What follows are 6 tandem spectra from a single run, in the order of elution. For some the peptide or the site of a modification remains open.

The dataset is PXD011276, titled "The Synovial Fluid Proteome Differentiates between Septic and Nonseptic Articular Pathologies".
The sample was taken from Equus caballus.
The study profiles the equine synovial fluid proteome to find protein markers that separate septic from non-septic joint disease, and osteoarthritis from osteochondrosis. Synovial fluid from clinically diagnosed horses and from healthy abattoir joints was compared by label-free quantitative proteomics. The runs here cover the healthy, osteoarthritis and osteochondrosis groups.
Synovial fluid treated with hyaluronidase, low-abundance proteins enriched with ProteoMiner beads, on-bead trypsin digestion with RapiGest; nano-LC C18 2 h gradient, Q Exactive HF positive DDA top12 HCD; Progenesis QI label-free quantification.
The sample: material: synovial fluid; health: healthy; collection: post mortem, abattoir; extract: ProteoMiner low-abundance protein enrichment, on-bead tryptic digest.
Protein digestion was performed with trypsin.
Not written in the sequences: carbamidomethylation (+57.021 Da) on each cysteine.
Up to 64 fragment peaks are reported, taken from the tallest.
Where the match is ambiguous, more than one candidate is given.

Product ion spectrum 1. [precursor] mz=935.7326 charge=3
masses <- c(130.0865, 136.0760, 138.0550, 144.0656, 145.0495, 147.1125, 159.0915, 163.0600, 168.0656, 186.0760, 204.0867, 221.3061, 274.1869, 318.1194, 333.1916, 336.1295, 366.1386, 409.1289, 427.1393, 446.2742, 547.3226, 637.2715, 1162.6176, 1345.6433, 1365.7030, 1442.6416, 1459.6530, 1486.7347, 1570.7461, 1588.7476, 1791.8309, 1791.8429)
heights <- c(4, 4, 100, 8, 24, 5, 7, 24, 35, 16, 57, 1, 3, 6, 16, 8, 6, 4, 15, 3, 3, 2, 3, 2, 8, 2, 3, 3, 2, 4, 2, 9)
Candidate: ECHPIQN[Glycan:HexNAc2Hex5]YTIWK [90%]
Modifications: an N-glycan of composition HexNAc2Hex5 on N7
Chemical formula: C118H181N21O55S
Monoisotopic mass: 2804.1733 Da
Precursor error: +1.0 ppm
Order not fixed by the main ion series: E1-H3, P4-I5, Q6-Y8
Peaks accounted for: 130.0865 = y1-NH3 | 136.0760 = immonium Y | 138.0550 = HexNAc fragment oxonium | 144.0656 = HexNAc fragment oxonium | 147.1125 = y1 | 159.0915 = immonium W | 168.0656 = HexNAc-2H2O oxonium | 186.0760 = HexNAc-H2O oxonium | 204.0867 = HexNAc oxonium | 333.1916 = y2 | 366.1386 = HexHexNAc oxonium | 409.1289 = b3-H2O | 427.1393 = b3 | 446.2742 = y3 | 547.3226 = y4 | 637.2715 = b5 | 1162.6176 = y9 | 1442.6416 = b11 | 1588.7476 = Y0 | 1791.8429 = Y1

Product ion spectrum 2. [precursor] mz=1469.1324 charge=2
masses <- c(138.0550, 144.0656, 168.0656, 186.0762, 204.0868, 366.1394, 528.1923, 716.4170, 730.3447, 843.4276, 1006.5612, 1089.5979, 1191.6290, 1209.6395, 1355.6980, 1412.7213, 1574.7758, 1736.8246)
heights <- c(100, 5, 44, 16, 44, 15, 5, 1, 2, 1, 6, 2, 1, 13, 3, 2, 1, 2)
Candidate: unassigned

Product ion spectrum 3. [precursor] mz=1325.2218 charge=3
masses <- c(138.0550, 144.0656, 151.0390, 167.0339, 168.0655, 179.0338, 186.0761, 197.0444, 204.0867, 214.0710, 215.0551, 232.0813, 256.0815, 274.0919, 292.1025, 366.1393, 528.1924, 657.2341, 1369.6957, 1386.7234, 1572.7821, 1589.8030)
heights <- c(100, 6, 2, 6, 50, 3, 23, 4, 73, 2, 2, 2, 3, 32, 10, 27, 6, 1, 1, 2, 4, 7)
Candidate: unassigned

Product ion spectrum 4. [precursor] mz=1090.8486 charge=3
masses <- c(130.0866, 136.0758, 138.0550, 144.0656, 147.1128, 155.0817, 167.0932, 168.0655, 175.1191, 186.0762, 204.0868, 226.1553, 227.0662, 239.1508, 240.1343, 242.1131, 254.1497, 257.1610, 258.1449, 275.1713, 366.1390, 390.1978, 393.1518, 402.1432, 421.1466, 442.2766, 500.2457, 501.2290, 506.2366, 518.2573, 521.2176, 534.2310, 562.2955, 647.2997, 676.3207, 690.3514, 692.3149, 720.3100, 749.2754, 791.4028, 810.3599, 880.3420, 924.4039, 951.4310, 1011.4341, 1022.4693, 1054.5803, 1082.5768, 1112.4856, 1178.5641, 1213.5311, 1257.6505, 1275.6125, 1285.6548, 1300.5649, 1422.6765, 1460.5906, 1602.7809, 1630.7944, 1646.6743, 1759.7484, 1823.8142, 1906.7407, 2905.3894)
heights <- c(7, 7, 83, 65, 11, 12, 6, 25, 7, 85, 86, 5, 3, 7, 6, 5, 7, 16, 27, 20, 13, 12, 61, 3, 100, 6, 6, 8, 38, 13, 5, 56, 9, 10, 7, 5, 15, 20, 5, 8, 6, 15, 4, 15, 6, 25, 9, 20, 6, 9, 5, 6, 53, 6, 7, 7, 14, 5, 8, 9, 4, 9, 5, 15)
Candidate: VSVRPLAQCAPGSCFPGVACTQTASGAR plus O-linked sugar of composition HexNAc1Hex1 (+365.132 Da), site not determined [90%]
Peaks accounted for: 138.0550 = HexNAc fragment oxonium | 144.0656 = HexNAc fragment oxonium | 155.0817 = PG internal | 168.0655 = HexNAc-2H2O oxonium | 175.1191 = y1 | 186.0762 = HexNAc-H2O oxonium | 204.0868 = HexNAc oxonium | 242.1131 = PGS internal | 254.1497 = PGV internal | 366.1390 = HexHexNAc oxonium | 402.1432 = PGSC internal | 442.2766 = b4 | 562.2955 = y6 | 690.3514 = y7 | 791.4028 = y8 | 951.4310 = y9 | 1022.4693 = y10 | 1054.5803 = a10 | 1082.5768 = b10 | 1178.5641 = y12 | 1275.6125 = y13 | 1422.6765 = y14 | 1602.7809 = a15 | 1630.7944 = b15 | 1823.8142 = y18 | 2905.3894 = Y0

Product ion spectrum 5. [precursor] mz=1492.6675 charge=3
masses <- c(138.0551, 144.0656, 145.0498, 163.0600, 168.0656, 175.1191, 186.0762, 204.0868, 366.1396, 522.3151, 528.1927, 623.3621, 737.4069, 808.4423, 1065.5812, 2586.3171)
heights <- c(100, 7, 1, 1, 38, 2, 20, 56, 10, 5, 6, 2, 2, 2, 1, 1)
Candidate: unidentified

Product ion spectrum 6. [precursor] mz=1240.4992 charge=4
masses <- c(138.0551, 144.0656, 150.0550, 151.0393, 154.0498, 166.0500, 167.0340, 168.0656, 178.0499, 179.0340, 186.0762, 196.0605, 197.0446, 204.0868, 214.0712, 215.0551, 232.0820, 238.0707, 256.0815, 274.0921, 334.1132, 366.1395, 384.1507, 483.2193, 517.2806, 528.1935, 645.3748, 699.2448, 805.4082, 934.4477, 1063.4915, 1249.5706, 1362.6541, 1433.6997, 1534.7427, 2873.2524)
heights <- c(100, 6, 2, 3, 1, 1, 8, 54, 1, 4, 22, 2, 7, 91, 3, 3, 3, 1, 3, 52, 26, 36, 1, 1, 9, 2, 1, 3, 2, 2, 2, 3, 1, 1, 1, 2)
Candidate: no confident match